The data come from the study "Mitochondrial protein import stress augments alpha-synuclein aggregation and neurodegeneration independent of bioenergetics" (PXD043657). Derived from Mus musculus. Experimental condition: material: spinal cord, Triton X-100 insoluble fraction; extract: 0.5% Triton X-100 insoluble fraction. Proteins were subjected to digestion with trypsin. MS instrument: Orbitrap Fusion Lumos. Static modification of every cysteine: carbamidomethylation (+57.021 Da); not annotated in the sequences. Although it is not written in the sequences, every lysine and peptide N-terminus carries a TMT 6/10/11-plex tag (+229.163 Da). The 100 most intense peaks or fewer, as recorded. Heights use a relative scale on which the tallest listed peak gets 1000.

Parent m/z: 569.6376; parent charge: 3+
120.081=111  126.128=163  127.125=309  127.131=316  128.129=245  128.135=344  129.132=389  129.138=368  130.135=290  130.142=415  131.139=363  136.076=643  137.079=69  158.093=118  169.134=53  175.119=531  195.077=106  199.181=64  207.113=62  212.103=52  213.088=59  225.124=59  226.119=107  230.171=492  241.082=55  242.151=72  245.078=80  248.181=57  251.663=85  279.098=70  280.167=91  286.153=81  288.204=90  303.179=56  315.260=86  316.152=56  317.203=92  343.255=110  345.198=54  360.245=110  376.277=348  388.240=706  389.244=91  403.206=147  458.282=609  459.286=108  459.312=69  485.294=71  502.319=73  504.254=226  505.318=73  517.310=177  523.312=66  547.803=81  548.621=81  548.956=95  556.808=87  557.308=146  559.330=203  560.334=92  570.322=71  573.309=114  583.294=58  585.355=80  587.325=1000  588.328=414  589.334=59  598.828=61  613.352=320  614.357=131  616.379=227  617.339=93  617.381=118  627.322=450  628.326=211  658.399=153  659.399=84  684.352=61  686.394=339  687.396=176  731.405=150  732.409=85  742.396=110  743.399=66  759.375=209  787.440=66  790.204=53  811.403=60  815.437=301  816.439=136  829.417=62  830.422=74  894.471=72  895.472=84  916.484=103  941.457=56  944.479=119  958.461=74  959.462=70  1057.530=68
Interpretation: SAPQEAYDVTLQR
How sure: 0.99
Could also be: n/a
Molecular formula: C71[13C]4H120N19[15N]O25
Monoisotopic mass: 1705.8838 Da
Intensity explained: 47%
Backbone bonds with an ion: 11 of 12
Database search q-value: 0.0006
Protein: Membrane-associated guanylate kinase, WW and PDZ domain-containing protein 3 (Magi3, Q9EQJ9)
Taxon: Mus musculus
Measured neutral mass: 1705.891 Da
Peak identities: 126.128 = reporter ion, 127.125 = reporter ion, 127.131 = reporter ion, 128.129 = reporter ion, 128.135 = reporter ion, 129.132 = reporter ion, 129.138 = reporter ion, 130.135 = reporter ion, 130.142 = reporter ion, 131.139 = reporter ion, 136.076 = imm. Y, 137.079 = imm. Y isotope, 158.093 = y1-NH3, 175.119 = y1, 230.171 = cleaved tag, 286.153 = y2-NH3, 303.179 = y2, 316.152 = internal DVT, 317.203 = b1, 360.245 = a2, 388.240 = b2, 389.244 = b2 isotope, 485.294 = b3, 517.310 = y4, 585.355 = a4, 613.352 = b4, 614.357 = b4 isotope, 616.379 = y5, 617.381 = y5 isotope, 731.405 = y6, 732.409 = y6 isotope, 742.396 = b5, 743.399 = b5 isotope, 894.471 = y7